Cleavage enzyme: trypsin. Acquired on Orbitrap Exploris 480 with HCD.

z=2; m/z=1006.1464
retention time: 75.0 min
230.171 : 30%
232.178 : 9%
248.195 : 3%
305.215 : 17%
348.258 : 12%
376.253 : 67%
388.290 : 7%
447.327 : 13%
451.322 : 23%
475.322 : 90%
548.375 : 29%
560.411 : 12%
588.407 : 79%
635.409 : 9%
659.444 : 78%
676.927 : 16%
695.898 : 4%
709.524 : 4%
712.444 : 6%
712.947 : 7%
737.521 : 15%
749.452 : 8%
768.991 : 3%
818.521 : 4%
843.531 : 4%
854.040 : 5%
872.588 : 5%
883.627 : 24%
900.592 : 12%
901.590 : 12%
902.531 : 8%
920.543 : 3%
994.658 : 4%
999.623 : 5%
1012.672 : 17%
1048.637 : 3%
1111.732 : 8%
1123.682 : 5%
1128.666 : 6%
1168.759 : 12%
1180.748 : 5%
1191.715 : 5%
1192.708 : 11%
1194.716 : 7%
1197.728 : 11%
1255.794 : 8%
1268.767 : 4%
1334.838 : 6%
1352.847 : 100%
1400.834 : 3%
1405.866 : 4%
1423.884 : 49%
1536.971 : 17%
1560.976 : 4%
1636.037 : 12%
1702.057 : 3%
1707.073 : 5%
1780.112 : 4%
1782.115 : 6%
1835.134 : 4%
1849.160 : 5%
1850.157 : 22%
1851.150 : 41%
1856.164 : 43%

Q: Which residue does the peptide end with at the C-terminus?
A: K = lysine.

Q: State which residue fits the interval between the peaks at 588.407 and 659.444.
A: The residue matching the gap of 71.037 is alanine (A), residue mass 71.037.

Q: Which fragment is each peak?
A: {"305.215": "whole tag", "348.258": "a1", "376.253": "b1", "447.327": "a2", "451.322": "y1", "475.322": "b2", "560.411": "a3", "588.407": "b3", "659.444": "b4", "676.927": "y7++", "712.444": "y8++", "712.947": "y8++ 13C", "768.991": "y9++", "818.521": "y10++", "843.531": "b6", "883.627": "y2", "902.531": "int(PSGVEK[TMTpro])", "994.658": "y3-H2O", "999.623": "b8", "1012.672": "y3", "1111.732": "y4", "1128.666": "b9", "1168.759": "y5", "1255.794": "y6", "1334.838": "y7-H2O", "1352.847": "y7", "1405.866": "y8-H2O", "1423.884": "y8", "1536.971": "y9", "1560.976": "b10", "1636.037": "y10"}

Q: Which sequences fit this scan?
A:
* [TMTpro]-AVIAPSGVEK[TMTpro]K[TMTpro] [almost certain]

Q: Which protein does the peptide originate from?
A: NADH dehydrogenase [ubiquinone] 1 beta subcomplex subunit 11, mitochondrial (Ndufb11, O09111), residues 34 to 44.